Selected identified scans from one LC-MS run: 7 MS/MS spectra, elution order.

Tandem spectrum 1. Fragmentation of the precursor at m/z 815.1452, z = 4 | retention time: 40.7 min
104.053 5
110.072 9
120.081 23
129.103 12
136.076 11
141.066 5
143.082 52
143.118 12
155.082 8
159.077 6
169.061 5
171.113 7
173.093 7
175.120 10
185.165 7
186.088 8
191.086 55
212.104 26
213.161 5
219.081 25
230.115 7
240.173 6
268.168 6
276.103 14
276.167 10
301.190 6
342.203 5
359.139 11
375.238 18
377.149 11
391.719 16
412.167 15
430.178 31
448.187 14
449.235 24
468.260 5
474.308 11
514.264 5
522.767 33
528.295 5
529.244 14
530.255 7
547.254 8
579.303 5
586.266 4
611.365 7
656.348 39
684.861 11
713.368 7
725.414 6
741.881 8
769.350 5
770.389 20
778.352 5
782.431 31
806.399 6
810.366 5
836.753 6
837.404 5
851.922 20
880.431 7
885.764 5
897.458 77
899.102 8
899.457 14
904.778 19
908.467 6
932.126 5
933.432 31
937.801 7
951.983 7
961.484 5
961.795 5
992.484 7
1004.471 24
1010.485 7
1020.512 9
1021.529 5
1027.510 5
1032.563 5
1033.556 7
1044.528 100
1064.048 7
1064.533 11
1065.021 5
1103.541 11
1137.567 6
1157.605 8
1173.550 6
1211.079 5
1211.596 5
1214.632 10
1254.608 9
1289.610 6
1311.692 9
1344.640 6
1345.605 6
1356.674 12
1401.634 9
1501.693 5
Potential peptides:
- SMGTAVGFSFFSHSIYGGGGPGIFNGNHVVTR, probability 90%
Molecular formula: C147H213N41O42S; Calculated mass: 3256.5513 Da; Mass error: +0.1 ppm; Species: Methanococcus maripaludis
Peak labels:
175.120	y1
276.167	y2
375.238	y3
474.308	y4
611.365	y5
725.414	y6
782.431	y7
391.719	y7²⁺
219.081	b2
276.103	b3
377.149	b4
448.187	b5
547.254	b6
961.795	b29³⁺
899.457	y18-NH3²⁺
359.139	b4-H2O
430.178	b5-H2O
529.244	b6-H2O
586.266	b7-H2O
191.086	a2
212.104	GGP internal
230.115	GTA internal
268.168	PGI internal
104.053	imm M
110.072	imm H
120.081	imm F
136.076	imm Y

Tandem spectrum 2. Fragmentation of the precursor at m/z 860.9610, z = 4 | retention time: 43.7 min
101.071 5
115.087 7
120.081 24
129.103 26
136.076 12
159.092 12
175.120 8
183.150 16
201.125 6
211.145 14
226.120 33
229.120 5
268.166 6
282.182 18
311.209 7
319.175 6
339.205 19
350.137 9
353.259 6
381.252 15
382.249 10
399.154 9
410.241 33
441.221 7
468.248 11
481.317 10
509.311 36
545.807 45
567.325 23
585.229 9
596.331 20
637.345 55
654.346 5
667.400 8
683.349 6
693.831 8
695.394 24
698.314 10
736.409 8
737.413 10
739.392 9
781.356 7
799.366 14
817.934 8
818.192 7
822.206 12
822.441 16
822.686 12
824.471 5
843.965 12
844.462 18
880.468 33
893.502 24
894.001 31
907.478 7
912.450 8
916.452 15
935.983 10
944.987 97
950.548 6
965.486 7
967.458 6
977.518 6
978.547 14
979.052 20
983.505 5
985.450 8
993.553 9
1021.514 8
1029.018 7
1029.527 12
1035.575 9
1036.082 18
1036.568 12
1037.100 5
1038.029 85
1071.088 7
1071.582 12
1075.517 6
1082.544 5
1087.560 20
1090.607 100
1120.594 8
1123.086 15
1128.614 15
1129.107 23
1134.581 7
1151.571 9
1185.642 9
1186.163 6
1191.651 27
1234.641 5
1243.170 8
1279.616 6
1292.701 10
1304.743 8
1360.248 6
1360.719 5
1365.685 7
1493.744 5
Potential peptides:
- GVPQIEVSFDIDANGIVNVAAKDLGTGKEQSIR, probability 90%
Molecular formula: C149H246N42O51; Calculated mass: 3439.7947 Da; Mass error: +5.9 ppm; Species: Nitratidesulfovibrio vulgaris
Peak labels:
175.120	y1
737.413	y14²⁺
843.965	y16²⁺
893.502	y17²⁺
978.547	y19²⁺
1035.575	y20²⁺
1071.088	y21²⁺
1128.614	y22²⁺
1071.582	y10-NH3
1185.642	y11-H2O
129.103	a2
101.071	imm Q
120.081	imm F
844.462	y16²⁺ M+1
894.001	y17²⁺ M+1
979.052	y19²⁺ M+1
1036.082	y20²⁺ M+1
1129.107	y22²⁺ M+1
Looks chimeric with: GAPLAVWPEGDWLTPLGSVPVHER (3+), giving b3 226.120, b4 339.205, b5 410.241, y3 441.221, b6 509.311, y5 637.345, b7 695.394, y8 880.468, y9 993.553, y10 1090.607, y11 1191.651, b12 1279.616, y12 1304.743, b14 1493.744

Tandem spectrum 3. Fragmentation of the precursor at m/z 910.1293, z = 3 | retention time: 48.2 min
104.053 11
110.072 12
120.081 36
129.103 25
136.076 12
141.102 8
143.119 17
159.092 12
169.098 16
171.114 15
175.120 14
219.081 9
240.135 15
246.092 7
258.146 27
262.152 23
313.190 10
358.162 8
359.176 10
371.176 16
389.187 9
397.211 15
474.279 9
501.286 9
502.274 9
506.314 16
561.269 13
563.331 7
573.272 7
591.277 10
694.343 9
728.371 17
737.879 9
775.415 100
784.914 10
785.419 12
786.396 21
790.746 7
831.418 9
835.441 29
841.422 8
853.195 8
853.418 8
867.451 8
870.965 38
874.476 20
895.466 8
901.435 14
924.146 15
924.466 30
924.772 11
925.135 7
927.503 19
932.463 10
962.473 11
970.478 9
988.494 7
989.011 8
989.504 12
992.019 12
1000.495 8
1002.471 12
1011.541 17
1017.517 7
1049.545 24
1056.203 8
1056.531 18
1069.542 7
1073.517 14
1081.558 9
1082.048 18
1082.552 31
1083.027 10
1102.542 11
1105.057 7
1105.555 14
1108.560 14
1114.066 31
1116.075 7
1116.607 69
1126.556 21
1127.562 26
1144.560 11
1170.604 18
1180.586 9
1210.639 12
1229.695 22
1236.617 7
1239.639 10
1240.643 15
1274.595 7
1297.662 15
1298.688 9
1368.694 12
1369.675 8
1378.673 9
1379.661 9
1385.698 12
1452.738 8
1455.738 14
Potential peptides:
- GLSMLEDELATLSASGAAHVPGDIAFR, probability 99%
Molecular formula: C118H190N32O40S; Calculated mass: 2727.3538 Da; Mass error: +4.5 ppm; Species: Nitratidesulfovibrio vulgaris
Peak labels:
175.120	y1
506.314	y4
775.415	y7
874.476	y8
1011.541	y9
1210.639	y12
1297.662	y13
1368.694	y14
1455.738	y15
728.371	y15²⁺
784.914	y16²⁺
835.441	y17²⁺
870.965	y18²⁺
927.503	y19²⁺
992.019	y20²⁺
1049.545	y21²⁺
1114.066	y22²⁺
1170.604	y23²⁺
171.114	b2
258.146	b3
389.187	b4
502.274	b5
1105.057	y22-H2O²⁺
1105.555	y22-NH3²⁺
240.135	b3-H2O
371.176	b4-H2O
143.119	a2
474.279	a5
219.081	SM internal
358.162	LED internal
104.053	imm M
110.072	imm H
120.081	imm F
785.419	y16²⁺ M+1
Looks chimeric with: AGVSPKDFVDGVSGQFRDLWPHLGVEYDQFIR (4+), giving y4 563.331, y6 841.422, y8 1069.542, y9 1126.556, y10 1239.639

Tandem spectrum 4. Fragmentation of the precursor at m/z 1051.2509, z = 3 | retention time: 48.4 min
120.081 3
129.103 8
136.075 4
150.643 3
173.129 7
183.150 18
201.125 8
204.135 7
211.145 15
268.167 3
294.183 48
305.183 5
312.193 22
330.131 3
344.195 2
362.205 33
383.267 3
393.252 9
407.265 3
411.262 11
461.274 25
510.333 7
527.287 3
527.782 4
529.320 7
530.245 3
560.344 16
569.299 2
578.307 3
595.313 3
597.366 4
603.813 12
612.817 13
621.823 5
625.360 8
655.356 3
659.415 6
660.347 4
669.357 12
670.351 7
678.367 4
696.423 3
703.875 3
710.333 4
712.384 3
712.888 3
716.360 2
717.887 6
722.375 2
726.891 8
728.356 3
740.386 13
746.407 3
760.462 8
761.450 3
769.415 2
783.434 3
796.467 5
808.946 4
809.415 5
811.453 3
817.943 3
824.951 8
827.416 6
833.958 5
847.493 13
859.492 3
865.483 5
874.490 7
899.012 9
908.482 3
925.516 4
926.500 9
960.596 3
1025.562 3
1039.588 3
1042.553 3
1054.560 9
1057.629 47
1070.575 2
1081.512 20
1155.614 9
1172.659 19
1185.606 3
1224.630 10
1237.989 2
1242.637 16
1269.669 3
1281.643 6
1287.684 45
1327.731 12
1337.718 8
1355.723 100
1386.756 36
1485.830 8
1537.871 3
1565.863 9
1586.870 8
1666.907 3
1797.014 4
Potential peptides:
- GLDQLLREETSLPITVVDDPLSTVVVGTGK, probability 99%
Molecular formula: C138H235N35O48; Calculated mass: 3150.7024 Da; Mass error: +9.0 ppm; Species: Nitratidesulfovibrio vulgaris
Peak labels:
204.135	y2
305.183	y3
362.205	y4
461.274	y5
560.344	y6
659.415	y7
760.462	y8
847.493	y9
1057.629	y11
529.320	y11²⁺
1172.659	y12
1287.684	y13
1386.756	y14
1485.830	y15
1586.870	y16
1797.014	y18
899.012	y18²⁺
527.287	b5
796.467	b7
925.516	b8
1054.560	b9
527.782	b9²⁺
1155.614	b10
578.307	b10²⁺
1242.637	b11
621.823	b11²⁺
1355.723	b12
678.367	b12²⁺
726.891	b13²⁺
1565.863	b14
783.434	b14²⁺
1666.907	b15
833.958	b15²⁺
129.103	y1-H2O
344.195	y4-H2O
1269.669	y13-H2O
908.482	b8-NH3
569.299	b10-H2O²⁺
1224.630	b11-H2O
612.817	b11-H2O²⁺
1337.718	b12-H2O
669.357	b12-H2O²⁺
717.887	b13-H2O²⁺
824.951	b15-H2O²⁺
874.490	b16-H2O²⁺
1327.731	a12
1537.871	a14
173.129	SL-CO internal
183.150	LP-CO internal
201.125	SL internal
211.145	LP internal
294.183	PIT-H2O internal
312.193	PIT internal
330.131	VDD internal
411.262	SLPI internal
510.333	PITVV internal
597.366	PLSTVV internal
625.360	PITVVD internal

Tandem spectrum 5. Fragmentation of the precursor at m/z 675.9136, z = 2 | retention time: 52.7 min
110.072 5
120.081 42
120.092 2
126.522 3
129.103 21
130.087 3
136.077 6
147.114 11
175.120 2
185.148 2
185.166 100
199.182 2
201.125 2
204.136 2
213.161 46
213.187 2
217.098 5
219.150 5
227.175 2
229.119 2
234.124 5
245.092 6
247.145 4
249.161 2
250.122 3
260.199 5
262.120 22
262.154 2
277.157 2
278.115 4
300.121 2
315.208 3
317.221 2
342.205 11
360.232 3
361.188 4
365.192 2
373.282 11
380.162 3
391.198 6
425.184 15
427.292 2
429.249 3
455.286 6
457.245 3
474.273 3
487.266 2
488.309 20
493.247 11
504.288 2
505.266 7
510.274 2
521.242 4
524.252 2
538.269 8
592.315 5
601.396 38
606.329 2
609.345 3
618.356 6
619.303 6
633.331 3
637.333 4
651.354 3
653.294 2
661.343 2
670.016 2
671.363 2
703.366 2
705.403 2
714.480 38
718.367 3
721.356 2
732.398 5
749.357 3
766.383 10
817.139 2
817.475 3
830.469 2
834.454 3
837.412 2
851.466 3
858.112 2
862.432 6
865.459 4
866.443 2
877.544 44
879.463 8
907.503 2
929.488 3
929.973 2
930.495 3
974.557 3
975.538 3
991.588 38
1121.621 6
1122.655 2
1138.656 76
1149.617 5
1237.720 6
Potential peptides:
- LVFNYIIDLIK, probability 99%
Molecular formula: C67H107N13O16; Calculated mass: 1349.7959 Da; Mass error: +12.4 ppm; Species: Methanococcus maripaludis
Peak labels:
147.114	y1
260.199	y2
373.282	y3
488.309	y4
601.396	y5
714.480	y6
877.544	y7
991.588	y8
1138.656	y9
1237.720	y10
213.161	b2
360.232	b3
474.273	b4
637.333	b5
129.103	y1-H2O
130.087	y1-NH3
974.557	y8-NH3
1121.621	y9-NH3
457.245	b4-NH3
185.166	a2
609.345	a5
199.182	II-CO internal
201.125	ID-CO internal
219.150	VF-CO internal
227.175	II internal
229.119	ID internal
234.124	FN-CO internal
247.145	VF internal
249.161	YI-CO internal
250.122	NY-CO internal
262.120	FN internal
277.157	YI internal
278.115	NY internal
342.205	IID internal
361.188	VFN internal
391.198	NYI internal
425.184	FNY internal
455.286	IIDL internal
504.288	NYII internal
505.266	YIID internal
524.252	VFNY internal
538.269	FNYI internal
120.081	imm F
136.077	imm Y

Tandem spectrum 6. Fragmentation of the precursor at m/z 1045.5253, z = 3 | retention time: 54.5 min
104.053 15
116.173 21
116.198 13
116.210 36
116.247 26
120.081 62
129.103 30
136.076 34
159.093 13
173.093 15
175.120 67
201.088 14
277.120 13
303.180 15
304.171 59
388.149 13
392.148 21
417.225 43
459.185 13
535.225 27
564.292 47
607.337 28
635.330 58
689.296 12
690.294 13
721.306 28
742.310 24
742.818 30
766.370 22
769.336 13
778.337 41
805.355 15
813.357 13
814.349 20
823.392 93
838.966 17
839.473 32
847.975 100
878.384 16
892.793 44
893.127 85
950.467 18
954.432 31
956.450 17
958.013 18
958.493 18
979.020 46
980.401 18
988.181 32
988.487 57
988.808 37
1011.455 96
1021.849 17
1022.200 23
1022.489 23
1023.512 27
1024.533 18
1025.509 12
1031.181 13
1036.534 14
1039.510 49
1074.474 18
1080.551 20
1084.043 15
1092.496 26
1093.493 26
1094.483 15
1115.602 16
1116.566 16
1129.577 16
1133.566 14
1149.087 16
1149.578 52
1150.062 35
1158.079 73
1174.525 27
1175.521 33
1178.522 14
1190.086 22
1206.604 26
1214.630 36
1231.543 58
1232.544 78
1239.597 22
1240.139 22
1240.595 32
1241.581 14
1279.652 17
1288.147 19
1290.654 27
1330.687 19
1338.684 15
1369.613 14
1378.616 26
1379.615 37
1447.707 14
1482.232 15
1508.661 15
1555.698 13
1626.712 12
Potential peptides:
- ATNGDTFLGGEDFDQRIISYLVDEFRR, probability 90%
Molecular formula: C138H208N38O46; Calculated mass: 3133.5105 Da; Mass error: +13.9 ppm; Species: Nitratidesulfovibrio vulgaris
Peak labels:
175.120	y1
607.337	y4
304.171	y4²⁺
847.975	y13²⁺
979.020	y15²⁺
1036.534	y16²⁺
1129.577	y18²⁺
1158.079	y19²⁺
1214.630	y20²⁺
1288.147	y21²⁺
1338.684	y22²⁺
173.093	b2
459.185	b5
1080.551	y8-NH3
838.966	y13-H2O²⁺
1149.087	y19-H2O²⁺
1149.578	y19-NH3²⁺
1279.652	y21-NH3²⁺
689.296	b7-H2O
1092.496	b20-NH3²⁺
1039.510	p-H2O³⁺
388.149	TNGD internal
392.148	EDF internal
120.081	imm F
136.076	imm Y
839.473	y13-H2O²⁺ M+1
Looks chimeric with: DGHGPAWGNSLFEDAAEFGYGMGMAFNQR (3+), giving y2 303.180, y3 417.225, b6 535.225, y4 564.292, y5 635.330, b7 721.306, y6 766.370, y7 823.392, y8 954.432, y9 1011.455, y10 1174.525, y11 1231.543, y12 1378.616

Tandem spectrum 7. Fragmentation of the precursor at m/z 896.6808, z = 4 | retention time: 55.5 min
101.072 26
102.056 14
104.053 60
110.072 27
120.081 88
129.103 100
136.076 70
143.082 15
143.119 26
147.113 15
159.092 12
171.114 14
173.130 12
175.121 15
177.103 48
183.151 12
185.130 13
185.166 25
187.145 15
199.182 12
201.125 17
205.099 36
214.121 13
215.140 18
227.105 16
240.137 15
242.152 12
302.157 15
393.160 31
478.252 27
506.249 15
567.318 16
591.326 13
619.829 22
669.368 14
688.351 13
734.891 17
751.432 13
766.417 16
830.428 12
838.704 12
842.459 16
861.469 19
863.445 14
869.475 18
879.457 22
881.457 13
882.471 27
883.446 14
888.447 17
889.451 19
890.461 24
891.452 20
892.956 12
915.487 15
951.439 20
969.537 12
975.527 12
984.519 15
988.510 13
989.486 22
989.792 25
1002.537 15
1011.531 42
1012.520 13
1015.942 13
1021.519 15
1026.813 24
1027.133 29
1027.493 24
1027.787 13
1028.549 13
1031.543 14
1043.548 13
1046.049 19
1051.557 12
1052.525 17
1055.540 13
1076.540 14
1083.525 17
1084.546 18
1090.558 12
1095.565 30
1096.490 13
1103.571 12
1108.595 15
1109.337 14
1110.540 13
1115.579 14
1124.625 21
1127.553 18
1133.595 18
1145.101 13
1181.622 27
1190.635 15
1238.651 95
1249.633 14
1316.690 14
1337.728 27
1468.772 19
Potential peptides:
- GFMGILNGDYDHLAEGDFYMVGGIEMALEKYK, probability 90%
Molecular formula: C162H239N37O49S3; Calculated mass: 3582.6510 Da; Mass error: +12.0 ppm; Species: Nitratidesulfovibrio vulgaris
Peak labels:
147.113	y1
567.318	y4
751.432	y6
882.471	y7
1011.531	y8
1124.625	y9
1181.622	y10
591.326	y10²⁺
1238.651	y11
619.829	y11²⁺
1337.728	y12
669.368	y12²⁺
1468.772	y13
734.891	y13²⁺
1026.813	y27³⁺
1083.525	y29³⁺
205.099	b2
393.160	b4
506.249	b5
129.103	y1-H2O
881.457	y15-NH3²⁺
177.103	a2
478.252	a5
214.121	VGG internal
302.157	MGI internal
102.056	imm E
104.053	imm M
110.072	imm H
120.081	imm F
136.076	imm Y

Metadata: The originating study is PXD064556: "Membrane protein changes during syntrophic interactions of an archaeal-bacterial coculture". Organisms in this study: Nitratidesulfovibrio vulgaris str. Hildenborough and Methanococcus maripaludis S2. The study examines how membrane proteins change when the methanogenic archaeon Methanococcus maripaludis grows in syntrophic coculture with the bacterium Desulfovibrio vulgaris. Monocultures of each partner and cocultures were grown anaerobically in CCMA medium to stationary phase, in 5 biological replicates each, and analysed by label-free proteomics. Digestion of the proteins employed trypsin. Setup: Orbitrap Exploris 480, HCD.